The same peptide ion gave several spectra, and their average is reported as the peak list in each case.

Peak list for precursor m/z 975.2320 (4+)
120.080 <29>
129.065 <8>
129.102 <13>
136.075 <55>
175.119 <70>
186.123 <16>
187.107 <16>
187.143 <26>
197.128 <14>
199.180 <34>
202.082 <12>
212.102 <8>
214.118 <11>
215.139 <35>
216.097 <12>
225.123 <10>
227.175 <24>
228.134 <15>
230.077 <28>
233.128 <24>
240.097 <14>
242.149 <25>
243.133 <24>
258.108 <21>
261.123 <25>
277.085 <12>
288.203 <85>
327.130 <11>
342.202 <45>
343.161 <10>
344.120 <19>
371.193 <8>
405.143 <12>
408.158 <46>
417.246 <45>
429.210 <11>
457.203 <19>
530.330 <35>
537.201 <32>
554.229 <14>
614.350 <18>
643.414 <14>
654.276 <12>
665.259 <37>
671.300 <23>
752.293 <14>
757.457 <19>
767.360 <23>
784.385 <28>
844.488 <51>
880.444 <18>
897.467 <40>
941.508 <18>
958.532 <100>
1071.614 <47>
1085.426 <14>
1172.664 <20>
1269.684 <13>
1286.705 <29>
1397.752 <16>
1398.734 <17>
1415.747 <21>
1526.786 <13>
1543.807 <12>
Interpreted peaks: 175.119 = y1 +R, 288.203 = y2 +I, 417.246 = y3 +E, 530.330 = y4 +L, 643.414 = y5 +L, 757.457 = y6 +N, 844.488 = y7 +S, 958.532 = y8 +N, 1071.614 = y9 +L, 1172.664 = y10 +T, 1286.705 = y11 +N, 1415.747 = y12 +E, 1543.807 = y13 +Q, 227.175 = b2 +IL, 342.202 = b3 +D, 784.385 = b7, 897.467 = b8 +I, 941.508 = y8-NH3, 1269.684 = y11-NH3, 1398.734 = y12-NH3, 1526.786 = y13-NH3, 767.360 = b7-NH3, 880.444 = b8-NH3, 199.180 = a2, 186.123 = int(VN-CO), 187.143 = int(TI-CO), 197.128 = int(TI-H2O), 202.082 = int(NS), 214.118 = int(VN), 215.139 = int(TI), 216.097 = int(QS), 225.123 = int(IE-H2O), 228.134 = int(NI), 230.077 = int(ND), 233.128 = int(PY-CO), 240.097 = int(EQ-H2O), 242.149 = int(IQ), 243.133 = int(IE), 258.108 = int(EQ), 261.123 = int(PY), 277.085 = int(M(+15.99)E), 343.161 = int(DNI), 344.120 = int(NDN), 371.193 = int(EIQ), 405.143 = int(M(+15.99)EQ), 408.158 = int(PYM(+15.99)), 429.210 = int(LNSN), 457.203 = int(NDNI), 537.201 = int(PYM(+15.99)E), 665.259 = int(PYM(+15.99)EQ), 752.293 = int(PYM(+15.99)EQS), 136.075 = imm(Y)
Top hit: ILDVNDNIPYM(+15.99)EQSSYTIEIQENTLNSNLLEIR - confident
Elemental formula: C168H269N43O61S; Calculated monoisotopic mass: 3896.8990 Da; Matched intensity: 89%; Protein: Desmoglein-1 (DSG1, Q02413); Position in protein: 259-291; Species: Homo sapiens; Stretches of unproven order: V4-N7, P9-I20

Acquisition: In terms of species, the sample is from Homo sapiens. Fragment ions were generated by HCD.